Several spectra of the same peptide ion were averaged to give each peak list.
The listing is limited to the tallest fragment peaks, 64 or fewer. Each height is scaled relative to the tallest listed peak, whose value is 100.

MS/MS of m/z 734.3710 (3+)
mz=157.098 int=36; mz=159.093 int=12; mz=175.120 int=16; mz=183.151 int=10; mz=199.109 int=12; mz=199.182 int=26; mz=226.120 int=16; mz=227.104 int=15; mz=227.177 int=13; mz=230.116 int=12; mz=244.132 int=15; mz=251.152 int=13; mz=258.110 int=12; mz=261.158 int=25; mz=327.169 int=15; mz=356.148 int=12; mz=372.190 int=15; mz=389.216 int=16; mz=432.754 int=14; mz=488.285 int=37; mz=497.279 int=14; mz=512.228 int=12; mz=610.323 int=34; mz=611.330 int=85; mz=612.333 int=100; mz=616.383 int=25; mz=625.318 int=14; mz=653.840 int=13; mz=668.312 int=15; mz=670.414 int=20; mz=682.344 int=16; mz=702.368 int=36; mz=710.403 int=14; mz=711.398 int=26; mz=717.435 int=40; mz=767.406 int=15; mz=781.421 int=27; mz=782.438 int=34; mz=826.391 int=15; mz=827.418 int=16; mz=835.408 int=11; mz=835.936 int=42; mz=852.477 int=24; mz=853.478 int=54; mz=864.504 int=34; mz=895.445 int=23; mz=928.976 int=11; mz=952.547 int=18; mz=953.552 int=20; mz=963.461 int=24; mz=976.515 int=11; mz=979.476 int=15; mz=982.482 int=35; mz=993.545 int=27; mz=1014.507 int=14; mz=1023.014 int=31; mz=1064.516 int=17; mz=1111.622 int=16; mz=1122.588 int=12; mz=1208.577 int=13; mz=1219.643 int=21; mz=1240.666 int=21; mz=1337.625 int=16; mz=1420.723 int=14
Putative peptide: GVSTWHLNSPEEFTKVQNK
Estimated confidence: high
Lower-ranked matches: none close
Modified residues: none
Molecular formula: C98H149N27O31
Matched intensity: 52%
Backbone bonds with an ion: 16 of 18
Source protein: Hydrogenase-2 large chain (hybC, P0ACE0)
Organism: Escherichia coli
Order taken from the database: G1-V2, N18-K19
Explained peaks: 835.936: y_14++ | 717.435: y_6+ | 488.285: y_4+ | 157.098: b_2+ | 982.482: b_9+ | 864.504: y_7+ | 610.323: y_10++ | 1023.014: y_17++ | 993.545: y_8+ | 261.158: y_2+ | 616.383: y_5+ | 895.445: b_8+ | 1219.643: y_10+ | 682.344: y_17+++ | 827.418: y_14-NH3++ | 1337.625: b_12+ | 389.216: y_3+ | 226.120: b_3-H2O+ | 227.104: internal PE | 767.406: y_13++ | 327.169: b_4-H2O+ | 244.132: b_3+ | 372.190: y_3-NH3+ | 432.754: y_7++ | 1420.723: y_12+ | 1014.507: y_17-NH3++ | 497.279: y_8++ | 251.152: internal HL | 1208.577: b_11+ | 653.840: y_11++ | 512.228: internal STWH | 1122.588: y_9+ | 356.148: internal PEE | 159.093: immonium W | 199.109: internal PE-CO | 928.976: y_15++ | 976.515: y_8-NH3+

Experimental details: The sample under study is from Escherichia coli. Fragmentation | HCD.